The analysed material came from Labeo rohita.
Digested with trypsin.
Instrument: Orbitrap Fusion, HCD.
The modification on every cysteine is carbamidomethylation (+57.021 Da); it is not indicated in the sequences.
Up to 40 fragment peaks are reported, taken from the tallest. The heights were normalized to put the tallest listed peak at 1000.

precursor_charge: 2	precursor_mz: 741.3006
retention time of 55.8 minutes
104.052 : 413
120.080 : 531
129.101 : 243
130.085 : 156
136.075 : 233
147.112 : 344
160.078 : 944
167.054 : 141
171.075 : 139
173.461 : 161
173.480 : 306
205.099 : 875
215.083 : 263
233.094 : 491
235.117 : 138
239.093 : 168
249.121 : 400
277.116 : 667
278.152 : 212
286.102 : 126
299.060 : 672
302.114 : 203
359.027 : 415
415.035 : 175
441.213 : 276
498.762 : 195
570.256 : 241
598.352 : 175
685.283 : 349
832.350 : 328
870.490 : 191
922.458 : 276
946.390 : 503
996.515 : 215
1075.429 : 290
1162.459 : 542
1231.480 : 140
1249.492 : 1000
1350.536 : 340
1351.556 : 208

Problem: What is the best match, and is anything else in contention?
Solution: MTSSENFDEYMK
Confidence: 99%

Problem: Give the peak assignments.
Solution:
104.052: Imm-M
120.080: Imm-F
129.101: y1-H2O
130.085: y1-NH3
136.075: Imm-Y
147.112: y1
205.099: a2
215.083: b2-H2O
233.094: b2
278.152: y2
302.114: b3-H2O
441.213: y3
570.256: y4
685.283: y5
832.350: y6
946.390: y7
1075.429: y8
1162.459: y9
1231.480: y10-H2O
1249.492: y10
1350.536: y11

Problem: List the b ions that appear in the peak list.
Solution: b2.

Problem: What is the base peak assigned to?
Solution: The peak at m/z 1249.492 is the ion y10, which here means the last 10 residues (SSENFDEYMK), charge 1+.